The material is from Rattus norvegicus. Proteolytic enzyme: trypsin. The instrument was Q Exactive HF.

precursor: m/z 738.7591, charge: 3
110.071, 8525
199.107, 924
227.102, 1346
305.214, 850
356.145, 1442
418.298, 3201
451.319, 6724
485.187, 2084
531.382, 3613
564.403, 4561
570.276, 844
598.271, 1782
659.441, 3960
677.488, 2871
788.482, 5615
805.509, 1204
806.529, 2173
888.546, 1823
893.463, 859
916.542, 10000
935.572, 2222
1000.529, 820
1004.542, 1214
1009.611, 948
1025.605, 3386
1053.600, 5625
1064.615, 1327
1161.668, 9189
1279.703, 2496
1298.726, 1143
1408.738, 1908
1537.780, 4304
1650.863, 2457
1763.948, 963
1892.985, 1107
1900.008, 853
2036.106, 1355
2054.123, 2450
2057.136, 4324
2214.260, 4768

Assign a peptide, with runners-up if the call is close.
(tmtpro)-LIQEQHPEEELIK(tmtpro)
Posterior probability: 99%

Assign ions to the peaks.
- imm(H), 110.071
- int(PE-CO), 199.107
- int(PE), 227.102
- intact tag, 305.214
- int(PEE), 356.145
- b1, 418.298
- y1, 451.319
- int(PEEE), 485.187
- b2, 531.382
- y2, 564.403
- int(PEEEL), 598.271
- b3, 659.441
- y3, 677.488
- b4, 788.482
- y4, 806.529
- a5, 888.546
- b5, 916.542
- y5, 935.572
- a6, 1025.605
- b6, 1053.600
- y6, 1064.615
- y7, 1161.668
- b8, 1279.703
- y8, 1298.726
- b9, 1408.738
- b10, 1537.780
- b11, 1650.863
- b12, 1763.948
- prec, 2214.260